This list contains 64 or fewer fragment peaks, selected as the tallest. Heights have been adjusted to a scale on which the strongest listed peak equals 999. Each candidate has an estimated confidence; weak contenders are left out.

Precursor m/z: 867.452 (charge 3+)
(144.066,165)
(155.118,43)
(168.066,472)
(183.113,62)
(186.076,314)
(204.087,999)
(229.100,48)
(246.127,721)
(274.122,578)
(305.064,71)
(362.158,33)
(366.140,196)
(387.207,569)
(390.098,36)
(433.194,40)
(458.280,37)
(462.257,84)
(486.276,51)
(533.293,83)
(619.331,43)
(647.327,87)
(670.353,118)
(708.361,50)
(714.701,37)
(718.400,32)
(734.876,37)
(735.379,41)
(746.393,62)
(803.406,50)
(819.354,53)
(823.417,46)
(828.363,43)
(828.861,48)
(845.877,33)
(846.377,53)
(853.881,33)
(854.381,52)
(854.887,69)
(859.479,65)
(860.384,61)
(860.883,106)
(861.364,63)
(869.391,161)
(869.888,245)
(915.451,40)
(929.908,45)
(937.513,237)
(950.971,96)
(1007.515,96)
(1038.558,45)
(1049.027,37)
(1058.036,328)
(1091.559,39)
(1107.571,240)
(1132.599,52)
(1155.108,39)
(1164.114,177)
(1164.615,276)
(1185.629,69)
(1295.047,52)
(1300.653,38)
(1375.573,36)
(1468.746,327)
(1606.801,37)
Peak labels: a2 (246.13) | b2 (274.12) | int(SHH) (362.16) | b3 (387.21) | int(ASHH) (433.19) | a4 (458.28) | y4 (462.26) | b4 (486.28) | y5 (533.29) | y6 (670.35) | b13²⁺ (708.36) | y14²⁺ (734.88) | y14²⁺ iso1 (735.38) | y15²⁺ (803.41) | y17²⁺ (915.45) | y9 (937.51) | y18²⁺ (950.97) | y19²⁺ (1007.52) | y10 (1038.56) | y20-H2O²⁺ (1049.03) | y20²⁺ (1058.04) | y21²⁺ (1107.57) | b10 (1132.60) | y22-H2O²⁺ (1155.11) | y22²⁺ (1164.11) | y22²⁺ iso1 (1164.62) | y11 (1185.63) | y12 (1300.65) | y14 (1468.75)
ID: C[Carbamidomethyl]LLVTLASHHPADFTPAVHASLDK
Match probability: 0.99
Molecular formula: C116H182N32O34S | Calculated monoisotopic mass: 2599.3217 Da | Matched intensity: 53% | Cleavages seen: 15 of 23 | Observed mass: 2599.334 Da | Termini: one end was not made by the enzyme | Residues the ladder does not order: C1-L2, S8-H9, P11-A12, P16-V18, S21-K24

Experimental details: The sample is from Mus musculus. Sample conditions: material: cerebrospinal fluid. The proteins had been digested by trypsin. For these measurements the instrument was Q Exactive HF and fragmentation was done by HCD.